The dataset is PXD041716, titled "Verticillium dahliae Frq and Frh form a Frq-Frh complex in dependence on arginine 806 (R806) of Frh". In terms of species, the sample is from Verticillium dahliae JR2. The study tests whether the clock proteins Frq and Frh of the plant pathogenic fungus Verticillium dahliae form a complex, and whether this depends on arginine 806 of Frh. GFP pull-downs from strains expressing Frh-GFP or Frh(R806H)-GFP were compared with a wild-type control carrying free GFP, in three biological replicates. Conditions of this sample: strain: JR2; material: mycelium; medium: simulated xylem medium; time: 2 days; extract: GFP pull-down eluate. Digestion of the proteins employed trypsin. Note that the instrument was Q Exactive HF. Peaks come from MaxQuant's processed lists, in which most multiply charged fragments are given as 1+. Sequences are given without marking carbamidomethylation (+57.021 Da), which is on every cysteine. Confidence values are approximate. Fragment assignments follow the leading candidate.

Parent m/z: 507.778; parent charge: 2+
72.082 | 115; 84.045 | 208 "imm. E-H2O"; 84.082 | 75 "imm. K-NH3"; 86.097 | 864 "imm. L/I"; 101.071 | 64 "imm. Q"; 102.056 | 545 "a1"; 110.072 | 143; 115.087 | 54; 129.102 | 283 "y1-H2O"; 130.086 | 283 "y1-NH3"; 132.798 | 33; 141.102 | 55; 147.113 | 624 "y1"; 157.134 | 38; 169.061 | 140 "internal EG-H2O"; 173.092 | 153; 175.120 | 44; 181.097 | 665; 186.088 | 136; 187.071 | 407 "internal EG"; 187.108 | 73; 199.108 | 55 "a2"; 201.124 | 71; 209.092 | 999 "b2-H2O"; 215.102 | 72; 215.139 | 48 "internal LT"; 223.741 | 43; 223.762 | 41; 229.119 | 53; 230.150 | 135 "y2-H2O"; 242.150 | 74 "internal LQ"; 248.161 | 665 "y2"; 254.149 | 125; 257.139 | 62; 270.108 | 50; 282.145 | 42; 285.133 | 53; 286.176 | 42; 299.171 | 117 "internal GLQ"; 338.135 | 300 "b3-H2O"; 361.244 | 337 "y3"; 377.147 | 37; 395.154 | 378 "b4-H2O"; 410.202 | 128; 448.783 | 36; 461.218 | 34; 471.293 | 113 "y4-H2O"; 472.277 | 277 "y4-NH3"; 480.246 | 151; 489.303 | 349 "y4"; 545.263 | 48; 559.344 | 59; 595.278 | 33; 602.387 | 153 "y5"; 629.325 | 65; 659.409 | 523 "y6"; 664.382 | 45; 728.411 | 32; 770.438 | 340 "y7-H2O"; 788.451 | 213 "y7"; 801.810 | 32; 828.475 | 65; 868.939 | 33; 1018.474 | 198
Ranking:
#1 EPEGLQLTK: 99%
Intensity explained: 73%
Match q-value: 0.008
Protein's organism: Verticillium dahliae
Observed mass: 1013.541 Da
Order not shown by the fragments: E1-P2